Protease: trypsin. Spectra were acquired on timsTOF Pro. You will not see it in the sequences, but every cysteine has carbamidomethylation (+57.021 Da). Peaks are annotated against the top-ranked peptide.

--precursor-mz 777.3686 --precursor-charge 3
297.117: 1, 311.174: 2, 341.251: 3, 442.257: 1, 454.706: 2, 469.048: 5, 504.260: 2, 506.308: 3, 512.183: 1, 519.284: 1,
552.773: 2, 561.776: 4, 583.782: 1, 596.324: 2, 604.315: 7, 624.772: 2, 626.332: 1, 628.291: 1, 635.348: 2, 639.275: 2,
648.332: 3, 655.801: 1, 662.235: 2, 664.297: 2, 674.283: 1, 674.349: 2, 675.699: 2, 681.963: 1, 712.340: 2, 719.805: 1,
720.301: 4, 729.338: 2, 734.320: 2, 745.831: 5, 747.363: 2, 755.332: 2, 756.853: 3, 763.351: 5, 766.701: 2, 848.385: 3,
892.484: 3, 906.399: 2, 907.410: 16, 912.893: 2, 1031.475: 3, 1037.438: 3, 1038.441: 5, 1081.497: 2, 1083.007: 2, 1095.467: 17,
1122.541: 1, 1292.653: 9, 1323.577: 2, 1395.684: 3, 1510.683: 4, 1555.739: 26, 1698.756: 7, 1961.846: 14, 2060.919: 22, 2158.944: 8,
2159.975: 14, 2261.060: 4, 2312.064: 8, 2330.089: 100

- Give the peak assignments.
  2330.089 precursor
2060.919 y(18)
1095.467 y(10)
907.410 y(8)
1961.846 y(17)
2159.975 y(19)
1292.653 b(12)
1038.441 y(9)
763.351 y(6)
561.776 b(10)²⁺
892.484 b(8)
848.385 y(15)²⁺
506.308 b(5)
648.332 y(5)
712.340 b(13)²⁺
635.348 b(6)
912.893 y(16)²⁺
552.773 b(10)-H2O²⁺
906.399 b(17)²⁺
504.260 b(9)²⁺
1323.577 y(12)
519.284 y(4)
719.805 y(13)²⁺
1122.541 b(10)

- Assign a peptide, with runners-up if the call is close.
  AVVVHEKEDDLGMGSDEESKR
Match confidence: confident

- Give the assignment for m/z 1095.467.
  m/z 1095.467 is identified as y(10), representing the last 10 residues (GMGSDEESKR), charge 1+.

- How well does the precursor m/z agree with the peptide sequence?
  Calculated m/z: 777.3691; error: -0.7 ppm.

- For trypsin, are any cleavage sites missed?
  Uncut after K7 and K20; total 2.

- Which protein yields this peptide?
  Extracellular superoxide dismutase [Cu-Zn] isoform X1 (sod3a, A0A6P6PRH9, Carassius auratus), residues 227 to 247.